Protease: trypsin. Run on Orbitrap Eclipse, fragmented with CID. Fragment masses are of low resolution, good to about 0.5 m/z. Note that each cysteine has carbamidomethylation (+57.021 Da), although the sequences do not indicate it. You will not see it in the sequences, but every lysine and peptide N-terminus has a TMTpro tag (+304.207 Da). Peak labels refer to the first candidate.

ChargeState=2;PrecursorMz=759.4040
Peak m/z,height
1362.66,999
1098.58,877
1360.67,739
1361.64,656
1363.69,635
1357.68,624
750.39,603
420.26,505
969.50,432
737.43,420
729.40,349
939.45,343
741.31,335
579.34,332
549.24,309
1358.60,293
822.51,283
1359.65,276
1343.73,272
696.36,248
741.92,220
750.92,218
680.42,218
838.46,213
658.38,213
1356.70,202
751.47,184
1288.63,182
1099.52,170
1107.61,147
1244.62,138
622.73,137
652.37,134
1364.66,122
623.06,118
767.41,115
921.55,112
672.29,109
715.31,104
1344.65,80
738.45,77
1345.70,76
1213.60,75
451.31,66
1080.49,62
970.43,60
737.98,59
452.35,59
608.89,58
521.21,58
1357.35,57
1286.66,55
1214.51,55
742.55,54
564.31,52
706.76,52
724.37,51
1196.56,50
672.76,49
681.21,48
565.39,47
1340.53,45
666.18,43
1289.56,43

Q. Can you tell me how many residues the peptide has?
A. Residues: 11.

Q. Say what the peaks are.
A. 579.34 y(5)+, 680.42 y(6)+, 751.47 y(7)+, 822.51 y(8)+, 969.50 y(9)+, 1098.58 y(10)+, 420.26 b(1)+, 549.24 b(2)+, 696.36 b(3)+, 767.41 b(4)+, 838.46 b(5)+, 939.45 b(6)+, 1107.61 b(8)+, 1244.62 b(9)+, 623.06 b(9)++, 1343.73 b(10)+, 1080.49 y(10)-H2O+, 921.55 b(6)-H2O+, 521.21 a(2)+, 750.39 parent-H2O++, 970.43 y(9)+ iso1, 1099.52 y(10)+ iso1, 1344.65 b(10)+ iso1

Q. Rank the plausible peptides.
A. DEFAATPAHVR (99%)

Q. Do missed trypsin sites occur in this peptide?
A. No missed cleavages.

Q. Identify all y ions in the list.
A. y5, y6, y7, y8, y9 and y10.

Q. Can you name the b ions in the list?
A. b1, b2, b3, b4, b5, b6, b8, b9 and b10.

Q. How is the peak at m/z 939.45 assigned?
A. That peak, m/z 939.45, is b(6)+: the first 6 residues (DEFAAT), charge 1+.